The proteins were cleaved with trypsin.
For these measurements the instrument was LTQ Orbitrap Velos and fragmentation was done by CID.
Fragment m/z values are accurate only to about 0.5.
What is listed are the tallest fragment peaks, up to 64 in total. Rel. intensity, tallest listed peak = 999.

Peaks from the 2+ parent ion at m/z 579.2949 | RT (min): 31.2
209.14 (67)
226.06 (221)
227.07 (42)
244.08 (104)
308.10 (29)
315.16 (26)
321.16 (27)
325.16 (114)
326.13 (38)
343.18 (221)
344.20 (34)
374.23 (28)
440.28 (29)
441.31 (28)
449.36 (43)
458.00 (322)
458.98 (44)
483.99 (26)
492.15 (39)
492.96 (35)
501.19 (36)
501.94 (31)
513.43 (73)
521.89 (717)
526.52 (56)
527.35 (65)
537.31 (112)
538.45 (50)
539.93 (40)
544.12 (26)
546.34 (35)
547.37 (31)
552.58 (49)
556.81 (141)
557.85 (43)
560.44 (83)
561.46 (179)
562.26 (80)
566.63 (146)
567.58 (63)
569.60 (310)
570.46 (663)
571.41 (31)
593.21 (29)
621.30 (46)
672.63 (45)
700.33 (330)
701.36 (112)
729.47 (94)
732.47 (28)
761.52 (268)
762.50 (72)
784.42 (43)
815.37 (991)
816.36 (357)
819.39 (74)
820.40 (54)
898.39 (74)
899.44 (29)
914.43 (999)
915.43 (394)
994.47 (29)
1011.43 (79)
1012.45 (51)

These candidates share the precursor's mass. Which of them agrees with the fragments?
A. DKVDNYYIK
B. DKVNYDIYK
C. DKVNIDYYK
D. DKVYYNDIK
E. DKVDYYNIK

E
Totals of matched b and y ions: 10 for A, 9 for B, 9 for C, 9 for D and 14 for E.

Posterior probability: 99%
Fragment ions: 374.23 [y3 +NIK] | 537.31 [y4 +Y] | 700.33 [y5 +Y] | 815.37 [y6 +D] | 914.43 [y7 +V] | 458.00 [y7++] | 521.89 [y8++ +K] | 244.08 [b2 +DK] | 343.18 [b3 +V] | 621.30 [b5 +DY] | 784.42 [b6 +Y] | 898.39 [b7 +N] | 1011.43 [b8 +I] | 226.06 [b2-H2O] | 325.16 [b3-H2O] | 440.28 [b4-H2O] | 994.47 [b8-NH3] | 315.16 [a3] | 593.21 [a5] | 570.46 [parent-H2O++] | 538.45 [y4 iso1] | 701.36 [y5 iso1] | 816.36 [y6 iso1] | 899.44 [b7 iso1] | 915.43 [y7 iso1] | 1012.45 [b8 iso1]